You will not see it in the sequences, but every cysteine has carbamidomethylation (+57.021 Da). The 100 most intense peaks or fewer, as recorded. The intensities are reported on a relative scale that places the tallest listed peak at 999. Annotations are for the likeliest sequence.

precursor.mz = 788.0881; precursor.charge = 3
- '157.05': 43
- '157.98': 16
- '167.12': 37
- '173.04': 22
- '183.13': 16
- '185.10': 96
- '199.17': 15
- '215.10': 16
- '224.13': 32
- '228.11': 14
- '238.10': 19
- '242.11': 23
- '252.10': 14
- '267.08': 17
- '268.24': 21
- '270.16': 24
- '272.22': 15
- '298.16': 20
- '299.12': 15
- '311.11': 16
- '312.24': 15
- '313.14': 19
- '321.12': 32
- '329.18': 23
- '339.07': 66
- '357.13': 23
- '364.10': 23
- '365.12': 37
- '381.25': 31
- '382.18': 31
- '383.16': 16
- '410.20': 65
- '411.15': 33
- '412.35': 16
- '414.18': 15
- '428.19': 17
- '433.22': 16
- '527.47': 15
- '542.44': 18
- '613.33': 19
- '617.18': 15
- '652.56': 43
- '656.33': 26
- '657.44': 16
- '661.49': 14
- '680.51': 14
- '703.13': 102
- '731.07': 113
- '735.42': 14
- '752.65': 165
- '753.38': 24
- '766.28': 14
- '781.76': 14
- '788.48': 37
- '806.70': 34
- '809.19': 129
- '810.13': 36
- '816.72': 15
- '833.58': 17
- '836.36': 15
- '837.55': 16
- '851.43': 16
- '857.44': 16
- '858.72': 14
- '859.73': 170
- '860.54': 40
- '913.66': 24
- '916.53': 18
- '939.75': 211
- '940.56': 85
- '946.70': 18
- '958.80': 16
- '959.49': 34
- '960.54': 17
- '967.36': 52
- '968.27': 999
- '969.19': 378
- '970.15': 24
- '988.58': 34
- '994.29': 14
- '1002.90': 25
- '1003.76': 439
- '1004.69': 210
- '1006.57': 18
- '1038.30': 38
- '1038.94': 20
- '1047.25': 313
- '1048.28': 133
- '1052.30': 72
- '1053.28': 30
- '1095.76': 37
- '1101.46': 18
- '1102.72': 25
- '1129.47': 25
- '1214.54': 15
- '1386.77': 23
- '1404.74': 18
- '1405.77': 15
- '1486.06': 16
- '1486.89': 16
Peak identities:
167.12	y1-H2O
173.04	b2
185.10	y1
242.11	a3
270.16	b3
329.18	a4
339.07	b4-H2O
357.13	b4
381.25	y3
410.20	b5-H2O
652.56	y12++
703.13	y13++
731.07	y21+++
752.65	y14++
809.19	y15++
859.73	y16++
939.75	y17++
968.27	y18++
988.58	y9-H2O
1003.76	y19++
1047.25	y20++
1095.76	y21++
1102.72	y10-NH3
1386.77	y13-H2O
Best hit: DGPSAGCTIVTALLSLAMGR(+10)PVR(+10), probability 0.99
Elemental formula: C87[13C]12H172N22[15N]8O31S2; Calculated monoisotopic mass: 2361.2412 Da; Explained intensity: 58%; Backbone bonds with an ion: 12 of 22; From protein: Lon protease homolog, mitochondrial (LONP1, P36776); Species: Homo sapiens; Measured neutral mass: 2361.242 Da; Order taken from the database: D1-G2, A12-R20, P21-V22

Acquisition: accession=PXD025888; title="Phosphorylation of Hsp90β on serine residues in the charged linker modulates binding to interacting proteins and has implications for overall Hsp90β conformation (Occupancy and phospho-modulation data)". Sample origin: Homo sapiens. MS/MS acquired on Orbitrap Fusion. Fragment tolerance: 0.5 m/z.